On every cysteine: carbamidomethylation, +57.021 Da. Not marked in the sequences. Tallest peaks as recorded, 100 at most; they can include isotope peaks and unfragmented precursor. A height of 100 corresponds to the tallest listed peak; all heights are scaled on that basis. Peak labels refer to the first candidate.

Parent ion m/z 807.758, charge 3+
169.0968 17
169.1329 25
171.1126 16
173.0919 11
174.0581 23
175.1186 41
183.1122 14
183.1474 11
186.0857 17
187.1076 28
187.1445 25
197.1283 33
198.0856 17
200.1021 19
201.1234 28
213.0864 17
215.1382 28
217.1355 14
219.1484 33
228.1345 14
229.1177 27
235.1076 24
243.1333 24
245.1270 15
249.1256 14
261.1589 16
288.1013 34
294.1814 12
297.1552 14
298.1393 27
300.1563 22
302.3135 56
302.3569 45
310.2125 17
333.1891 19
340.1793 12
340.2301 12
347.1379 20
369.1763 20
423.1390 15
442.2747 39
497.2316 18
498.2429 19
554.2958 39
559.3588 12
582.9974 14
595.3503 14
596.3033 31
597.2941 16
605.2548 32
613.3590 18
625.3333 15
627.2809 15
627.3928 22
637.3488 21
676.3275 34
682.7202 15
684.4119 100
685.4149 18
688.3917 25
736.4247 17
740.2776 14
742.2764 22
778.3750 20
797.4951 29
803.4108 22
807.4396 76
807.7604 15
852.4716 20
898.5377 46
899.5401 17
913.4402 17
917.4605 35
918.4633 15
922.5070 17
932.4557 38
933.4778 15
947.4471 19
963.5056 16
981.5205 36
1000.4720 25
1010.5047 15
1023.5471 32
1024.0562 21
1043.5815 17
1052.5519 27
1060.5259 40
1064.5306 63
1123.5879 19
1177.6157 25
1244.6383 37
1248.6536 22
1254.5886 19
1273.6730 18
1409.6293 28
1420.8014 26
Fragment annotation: 175.12 [y1], 333.19 [y3], 559.36 [y5], 595.35 [b5-H2O], 613.36 [b5], 688.39 [y6], 803.41 [y7], 807.76 [p(3+)], 917.46 [y8], 918.46 [y8 isotope], 947.45 [b8], 1060.53 [b9], 1064.53 [y9], 1177.62 [y10], 1244.64 [b11], 1248.65 [y11]
Best hit: KLEELCSSLIAIFNDEIIGTR
Certainty: very high, 99%
Also possible: -
Molecular formula: C106H177N27O35S; Calculated mass: 2420.2621 Da; Precursor neutral mass: 2420.252 Da

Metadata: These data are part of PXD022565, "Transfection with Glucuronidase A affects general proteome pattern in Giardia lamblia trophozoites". Species: Giardia duodenalis assemblage B. The sample: strain: WBC6; material: trophozoites; genotype: wild type (untransfected); medium: modified TYI-S-33. enzyme=trypsin. Mass spectrometer Q Exactive HF, fragmentation HCD.